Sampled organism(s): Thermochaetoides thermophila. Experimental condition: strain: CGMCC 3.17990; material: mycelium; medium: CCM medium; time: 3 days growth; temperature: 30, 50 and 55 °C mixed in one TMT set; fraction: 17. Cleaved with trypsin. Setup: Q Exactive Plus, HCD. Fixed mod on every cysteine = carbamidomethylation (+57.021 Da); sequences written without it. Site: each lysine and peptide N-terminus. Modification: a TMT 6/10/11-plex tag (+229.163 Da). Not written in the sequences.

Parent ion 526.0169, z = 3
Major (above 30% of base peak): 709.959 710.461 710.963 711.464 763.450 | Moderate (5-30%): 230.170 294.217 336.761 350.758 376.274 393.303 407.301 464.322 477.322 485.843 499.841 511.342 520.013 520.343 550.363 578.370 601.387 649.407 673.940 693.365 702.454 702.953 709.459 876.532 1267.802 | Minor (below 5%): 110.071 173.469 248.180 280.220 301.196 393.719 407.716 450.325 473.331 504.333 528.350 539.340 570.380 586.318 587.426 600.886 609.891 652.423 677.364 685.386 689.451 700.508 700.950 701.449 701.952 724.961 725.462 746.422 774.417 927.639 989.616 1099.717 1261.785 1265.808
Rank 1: KLINATTK 99%
PTMs: only the fixed ones; Chemical formula: C63[13C]12H133N14[15N]3O18; Mass error: -2.5 ppm; Matched intensity: 36%; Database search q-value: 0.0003; From protein: Cofilin (CTHT_0006070, G0RYB2); Position in protein: 57-64; Order not shown by the fragments: none
Peak labels: 230.170 (intact tag) | 294.217 (b1^2) | 350.758 (b2^2) | 376.274 (y1) | 407.301 (b3^2) | 464.322 (b4^2) | 477.322 (y2) | 499.841 (b5^2) | 520.013 (precursor-H2O^3) | 520.343 (precursor-NH3^3) | 550.363 (b6^2) | 578.370 (y3) | 587.426 (b1) | 600.886 (b7^2) | 649.407 (y4) | 700.508 (b2) | 746.422 (y5-NH3) | 763.450 (y5) | 876.532 (y6) | 927.639 (b4) | 989.616 (y7) | 1099.717 (b6)